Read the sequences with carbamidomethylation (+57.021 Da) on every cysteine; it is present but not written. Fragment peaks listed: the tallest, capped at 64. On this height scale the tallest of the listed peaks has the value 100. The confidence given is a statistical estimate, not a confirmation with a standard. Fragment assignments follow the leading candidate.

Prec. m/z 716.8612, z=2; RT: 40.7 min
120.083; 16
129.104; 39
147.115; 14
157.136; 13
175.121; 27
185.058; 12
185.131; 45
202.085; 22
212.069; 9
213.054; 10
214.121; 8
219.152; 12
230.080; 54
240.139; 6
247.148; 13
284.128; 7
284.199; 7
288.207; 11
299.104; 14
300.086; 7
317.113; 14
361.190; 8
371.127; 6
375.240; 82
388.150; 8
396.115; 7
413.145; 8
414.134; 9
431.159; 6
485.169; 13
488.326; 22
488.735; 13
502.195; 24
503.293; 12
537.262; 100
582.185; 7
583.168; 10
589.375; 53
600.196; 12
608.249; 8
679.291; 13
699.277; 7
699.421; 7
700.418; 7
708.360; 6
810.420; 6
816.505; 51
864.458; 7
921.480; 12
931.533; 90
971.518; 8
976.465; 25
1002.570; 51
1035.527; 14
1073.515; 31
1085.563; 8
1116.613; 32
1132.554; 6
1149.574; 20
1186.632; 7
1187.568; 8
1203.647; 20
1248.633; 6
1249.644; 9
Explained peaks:
ion	m/z
y1+ +R	175.12
y2+ +I	288.21
y3+ +S	375.24
y4+ +I	488.33
y5+ +T	589.38
y7+ +VQ	816.51
y8+ +D	931.53
y9+ +A	1002.57
y10+ +N	1116.61
y11+ +S	1203.65
b2+ +DN	230.08
b3+ +S	317.11
b4+ +N	431.16
b5+ +A	502.20
y6-H2O+	699.42
y11-NH3+	1186.63
b2-H2O+	212.07
b2-NH3+	213.05
b3-H2O+	299.10
b3-NH3+	300.09
b4-H2O+	413.15
b4-NH3+	414.13
b5-NH3+	485.17
b6-NH3+	600.20
a2+	202.09
internal SNAD	388.15
Leading candidate: DNSNADVQTISIR
Confidence in the match: 90%
Could also be: none in contention
Calculated mass: 1431.6954 Da | Bond coverage: 10 of 12 | Taxon: Carnobacterium maltaromaticum | Residues whose order the peaks leave open: D1-N2, V7-Q8
Likely also present: VFNPPTVAGTCDR, charge 2, m/z 717.36; its peaks: b2+ 247.15, b3+ 361.19, y6+ 679.29, y9+ 976.47, y10+ 1073.52, y11+ 1187.57

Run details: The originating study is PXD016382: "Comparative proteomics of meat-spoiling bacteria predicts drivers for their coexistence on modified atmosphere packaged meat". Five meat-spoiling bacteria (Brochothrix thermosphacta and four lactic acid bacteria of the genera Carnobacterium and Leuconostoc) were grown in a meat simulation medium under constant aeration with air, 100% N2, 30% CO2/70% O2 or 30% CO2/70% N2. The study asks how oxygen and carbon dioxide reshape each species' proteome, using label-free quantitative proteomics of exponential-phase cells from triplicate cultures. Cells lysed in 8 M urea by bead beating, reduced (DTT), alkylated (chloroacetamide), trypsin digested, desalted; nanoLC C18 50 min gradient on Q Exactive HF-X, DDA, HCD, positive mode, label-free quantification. Sample details: material: bacterial cells; medium: meat simulation medium; time: exponential growth phase. The enzyme used for digestion was trypsin. Which instrument and fragmentation? Q Exactive HF-X and HCD.